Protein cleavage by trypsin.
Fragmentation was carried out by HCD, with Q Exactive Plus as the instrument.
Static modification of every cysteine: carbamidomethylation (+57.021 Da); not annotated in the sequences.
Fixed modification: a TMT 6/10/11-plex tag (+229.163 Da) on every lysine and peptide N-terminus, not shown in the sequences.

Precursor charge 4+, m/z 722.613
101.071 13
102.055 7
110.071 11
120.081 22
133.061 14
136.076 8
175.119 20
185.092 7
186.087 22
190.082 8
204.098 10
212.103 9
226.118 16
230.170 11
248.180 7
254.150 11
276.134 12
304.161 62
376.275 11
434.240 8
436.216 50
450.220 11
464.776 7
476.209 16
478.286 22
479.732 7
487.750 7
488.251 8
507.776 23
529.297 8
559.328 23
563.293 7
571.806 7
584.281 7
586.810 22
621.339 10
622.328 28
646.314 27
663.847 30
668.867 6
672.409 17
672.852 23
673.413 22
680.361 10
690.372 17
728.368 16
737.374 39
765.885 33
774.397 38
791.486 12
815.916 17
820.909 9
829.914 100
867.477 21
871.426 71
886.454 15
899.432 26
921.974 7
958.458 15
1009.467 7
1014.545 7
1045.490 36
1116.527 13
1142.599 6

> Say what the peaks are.
101.071 (immonium Q), 102.055 (immonium E), 110.071 (immonium H), 136.076 (immonium Y), 175.119 (y1), 185.092 (internal-SP), 186.087 (internal-GQ), 226.118 (internal-PQ), 230.170 (whole tag), 304.161 (y2), 436.216 (y8^2+), 464.776 (b6^2+), 476.209 (y4), 479.732 (y9^2+), 529.297 (b7^2+), 586.810 (b8^2+), 622.328 (b9^2+), 646.314 (y6), 663.847 (b10-18^2+), 672.852 (b10^2+), 728.368 (b11-18^2+), 737.374 (b11^2+), 765.885 (b12^2+), 791.486 (b5), 820.909 (b13-18^2+), 829.914 (b13^2+), 871.426 (y8), 886.454 (b14^2+), 921.974 (b15^2+), 958.458 (y9), 1045.490 (y10), 1116.527 (y11)

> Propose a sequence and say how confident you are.
YLTALHEDATEGQLASSPQGLGDER
Confidence: confident

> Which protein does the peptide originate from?
CoB--CoM heterodisulfide reductase iron-sulfur subunit A family protein (DQK91_16370, A0A6P1ZHA7), residues 423 to 447.

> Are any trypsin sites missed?
None.